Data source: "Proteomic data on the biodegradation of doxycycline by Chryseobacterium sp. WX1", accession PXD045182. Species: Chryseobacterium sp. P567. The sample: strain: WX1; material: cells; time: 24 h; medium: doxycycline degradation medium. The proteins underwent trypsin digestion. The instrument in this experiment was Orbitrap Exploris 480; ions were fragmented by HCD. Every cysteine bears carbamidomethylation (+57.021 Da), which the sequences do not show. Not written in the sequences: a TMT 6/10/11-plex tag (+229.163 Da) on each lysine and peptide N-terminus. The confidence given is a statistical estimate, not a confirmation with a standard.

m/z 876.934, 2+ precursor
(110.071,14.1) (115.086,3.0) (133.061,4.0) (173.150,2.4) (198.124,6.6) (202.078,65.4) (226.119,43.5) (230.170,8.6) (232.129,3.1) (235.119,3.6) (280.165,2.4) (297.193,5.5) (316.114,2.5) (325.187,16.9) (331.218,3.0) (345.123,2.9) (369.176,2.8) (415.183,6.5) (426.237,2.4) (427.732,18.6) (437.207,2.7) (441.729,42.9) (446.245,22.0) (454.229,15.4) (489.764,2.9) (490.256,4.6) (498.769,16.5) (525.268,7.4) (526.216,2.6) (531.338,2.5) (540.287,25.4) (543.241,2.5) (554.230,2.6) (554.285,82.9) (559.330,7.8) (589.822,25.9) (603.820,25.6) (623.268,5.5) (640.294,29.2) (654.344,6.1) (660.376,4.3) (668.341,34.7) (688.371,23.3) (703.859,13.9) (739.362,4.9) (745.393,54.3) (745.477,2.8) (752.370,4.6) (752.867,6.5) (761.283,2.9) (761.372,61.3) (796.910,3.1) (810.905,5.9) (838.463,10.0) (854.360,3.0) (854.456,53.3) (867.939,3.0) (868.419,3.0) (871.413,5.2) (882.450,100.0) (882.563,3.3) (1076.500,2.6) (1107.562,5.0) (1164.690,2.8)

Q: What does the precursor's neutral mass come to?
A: 1751.853 Da, found by subtracting 1.00728 from the m/z and multiplying the difference by 2.

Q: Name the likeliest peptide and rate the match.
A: TDLEGHPQVEADVN
How sure: very high
Runners-up: none found

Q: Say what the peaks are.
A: 133.061 -> y1; 232.129 -> y2; 871.413 -> y8; 331.218 -> b1; 446.245 -> b2; 559.330 -> b3; 688.371 -> b4; 745.393 -> b5; 882.450 -> b6; 490.256 -> b7(2+); 1107.562 -> b8; 554.285 -> b8(2+); 603.820 -> b9(2+); 668.341 -> b10(2+); 703.859 -> b11(2+); 761.372 -> b12(2+); 810.905 -> b13(2+); 752.370 -> b12-18(2+); 531.338 -> a3; 660.376 -> a4; 854.456 -> a6; 868.419 -> precursor-17(2+); 198.124 -> internal-PQ-28; 226.119 -> internal-PQ; 235.119 -> internal-HP; 316.114 -> internal-EAD; 325.187 -> internal-PQV; 415.183 -> internal-DLEG; 454.229 -> internal-PQVE; 525.268 -> internal-PQVEA; 640.294 -> internal-PQVEAD; 110.071 -> H immonium; 230.170 -> cleaved tag; 752.867 -> b12-18(2+) isotope

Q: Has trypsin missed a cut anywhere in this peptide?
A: No, none.

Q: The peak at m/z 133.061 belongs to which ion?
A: Ion y1 is the peak at m/z 133.061: the last residue (N), charge 1+.